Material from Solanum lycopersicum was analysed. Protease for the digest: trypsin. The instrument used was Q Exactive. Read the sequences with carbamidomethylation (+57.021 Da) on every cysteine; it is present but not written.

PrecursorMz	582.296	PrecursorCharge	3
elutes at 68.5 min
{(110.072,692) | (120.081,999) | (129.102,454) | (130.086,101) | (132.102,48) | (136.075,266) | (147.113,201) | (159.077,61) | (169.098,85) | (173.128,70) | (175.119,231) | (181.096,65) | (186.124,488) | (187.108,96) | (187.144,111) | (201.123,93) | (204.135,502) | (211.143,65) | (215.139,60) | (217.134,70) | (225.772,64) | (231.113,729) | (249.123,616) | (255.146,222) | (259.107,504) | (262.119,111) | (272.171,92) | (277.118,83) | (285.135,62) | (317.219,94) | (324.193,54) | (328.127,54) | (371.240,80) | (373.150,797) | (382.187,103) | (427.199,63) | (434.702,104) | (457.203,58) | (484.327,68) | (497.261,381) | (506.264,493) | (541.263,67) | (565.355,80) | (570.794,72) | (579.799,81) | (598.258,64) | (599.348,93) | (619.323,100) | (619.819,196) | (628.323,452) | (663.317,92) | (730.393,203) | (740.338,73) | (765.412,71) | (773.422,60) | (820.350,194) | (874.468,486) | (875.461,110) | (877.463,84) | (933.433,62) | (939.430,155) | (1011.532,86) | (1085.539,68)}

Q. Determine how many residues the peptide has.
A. 16 residues in total.

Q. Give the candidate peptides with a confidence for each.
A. EFNVPFHTDAAQALGK
Match confidence: 0.99

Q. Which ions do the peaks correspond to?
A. {"110.072": "Imm-H", "120.081": "Imm-F", "129.102": "y1-H2O", "130.086": "y1-NH3", "147.113": "y1", "186.124": "y2-H2O", "187.108": "y2-NH3", "204.135": "y2", "249.123": "a2", "259.107": "b2-H2O", "262.119": "internal-FN", "277.118": "b2", "285.135": "internal-FH", "317.219": "y3", "373.150": "b3-H2O", "382.187": "internal-PFH", "427.199": "b7-H2O++", "497.261": "y10-H2O++", "506.264": "y10++", "570.794": "y11-H2O++", "579.799": "y11++", "619.323": "y12-H2O++", "619.819": "y12-NH3++", "628.323": "y12++", "773.422": "y8", "874.468": "y9", "1011.532": "y10"}

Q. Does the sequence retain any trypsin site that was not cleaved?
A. None.

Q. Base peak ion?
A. You are looking at Imm-F at m/z 120.081, which corresponds to the immonium ion of phenylalanine.

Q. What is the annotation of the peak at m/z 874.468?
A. Ion: y9. m/z: 874.468. Corresponds to the last 9 residues (TDAAQALGK), charge 1+.